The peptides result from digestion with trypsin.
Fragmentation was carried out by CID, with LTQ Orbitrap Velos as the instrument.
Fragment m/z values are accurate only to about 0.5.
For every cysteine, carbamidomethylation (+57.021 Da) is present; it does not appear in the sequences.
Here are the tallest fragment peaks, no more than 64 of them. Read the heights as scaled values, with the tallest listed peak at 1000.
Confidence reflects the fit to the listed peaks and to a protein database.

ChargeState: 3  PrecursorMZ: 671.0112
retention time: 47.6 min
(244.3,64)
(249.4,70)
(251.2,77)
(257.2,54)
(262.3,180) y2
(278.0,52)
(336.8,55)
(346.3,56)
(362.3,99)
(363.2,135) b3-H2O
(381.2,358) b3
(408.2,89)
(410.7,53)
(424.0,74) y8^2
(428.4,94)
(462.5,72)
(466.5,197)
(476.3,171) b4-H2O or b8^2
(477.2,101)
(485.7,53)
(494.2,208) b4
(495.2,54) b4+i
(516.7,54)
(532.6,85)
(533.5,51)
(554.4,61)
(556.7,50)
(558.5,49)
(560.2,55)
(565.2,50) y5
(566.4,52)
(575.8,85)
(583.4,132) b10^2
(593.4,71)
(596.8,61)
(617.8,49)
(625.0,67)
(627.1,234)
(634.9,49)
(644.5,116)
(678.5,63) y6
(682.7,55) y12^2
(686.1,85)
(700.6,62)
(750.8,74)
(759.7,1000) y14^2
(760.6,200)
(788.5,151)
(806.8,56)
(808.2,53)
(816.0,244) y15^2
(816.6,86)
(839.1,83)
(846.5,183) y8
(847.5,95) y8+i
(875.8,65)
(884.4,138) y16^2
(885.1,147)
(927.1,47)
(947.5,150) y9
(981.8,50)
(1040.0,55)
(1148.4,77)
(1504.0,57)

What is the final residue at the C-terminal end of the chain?
Lysine, symbol K.

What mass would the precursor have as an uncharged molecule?
It is 2010.012 Da, since (m/z − 1.00728) × 3 gives that value.

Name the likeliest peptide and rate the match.
DQHLPGRFLTPAITSDDK
Est. probability: 99%

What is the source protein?
Seminal plasma protein pB1 (P80964), residues 26 to 43; number of other genes with the same peptide: 1.

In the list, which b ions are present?
b3, b4 and b10.